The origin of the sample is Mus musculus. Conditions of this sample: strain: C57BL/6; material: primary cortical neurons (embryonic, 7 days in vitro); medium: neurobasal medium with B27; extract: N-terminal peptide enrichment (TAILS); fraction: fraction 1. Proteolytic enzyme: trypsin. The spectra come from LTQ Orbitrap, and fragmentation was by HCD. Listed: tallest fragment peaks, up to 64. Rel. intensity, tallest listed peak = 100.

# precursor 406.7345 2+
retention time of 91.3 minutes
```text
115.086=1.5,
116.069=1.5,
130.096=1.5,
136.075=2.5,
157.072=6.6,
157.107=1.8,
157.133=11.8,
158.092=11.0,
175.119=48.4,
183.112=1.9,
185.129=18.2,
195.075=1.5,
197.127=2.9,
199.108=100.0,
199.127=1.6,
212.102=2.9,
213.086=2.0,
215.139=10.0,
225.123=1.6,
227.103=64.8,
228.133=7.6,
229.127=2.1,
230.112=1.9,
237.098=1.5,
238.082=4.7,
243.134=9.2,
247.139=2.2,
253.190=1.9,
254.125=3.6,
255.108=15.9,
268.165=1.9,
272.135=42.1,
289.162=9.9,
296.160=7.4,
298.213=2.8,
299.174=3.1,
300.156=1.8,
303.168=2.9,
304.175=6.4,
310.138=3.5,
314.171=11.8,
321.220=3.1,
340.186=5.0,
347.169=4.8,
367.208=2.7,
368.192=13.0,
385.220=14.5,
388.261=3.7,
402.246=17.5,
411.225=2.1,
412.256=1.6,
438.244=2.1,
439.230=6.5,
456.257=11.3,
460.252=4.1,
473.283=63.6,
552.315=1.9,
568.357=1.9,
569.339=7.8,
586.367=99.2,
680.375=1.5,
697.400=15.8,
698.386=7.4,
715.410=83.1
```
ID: PEIALNR
Confidence: 99%
Modified residues: none | Formula: C35H61N11O11 | Precursor error: -0.9 ppm | Matched intensity: 85% | Bond coverage: 6 of 6 | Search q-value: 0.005 | Protein: BRISC and BRCA1-A complex member 2 (Babam2, Q8K3W0) | Location: 3-9 | Species: Mus musculus | Precursor neutral mass: 811.454 Da | Termini: one end was not made by the enzyme | Order not shown by the fragments: none
Peak labels:
y1+ 175.119
y2+ 289.162
y3+ 402.246
y4+ 473.283
y5+ 586.367
y6+ 715.410
b2+ 227.103
b3+ 340.186
b4+ 411.225
y1-H2O+ 157.107
y1-NH3+ 158.092
y2-NH3+ 272.135
y3-NH3+ 385.220
y4-NH3+ 456.257
y5-NH3+ 569.339
y6-H2O+ 697.400
y6-NH3+ 698.386
a2+ 199.108
int IA-CO 157.133
int IA 185.129
int EI-CO 215.139
int EI-H2O 225.123
int LN 228.133
int EI 243.134
int EIA-H2O 296.160
int IAL 298.213
int ALN 299.174
int EIA 314.171
int IALN 412.256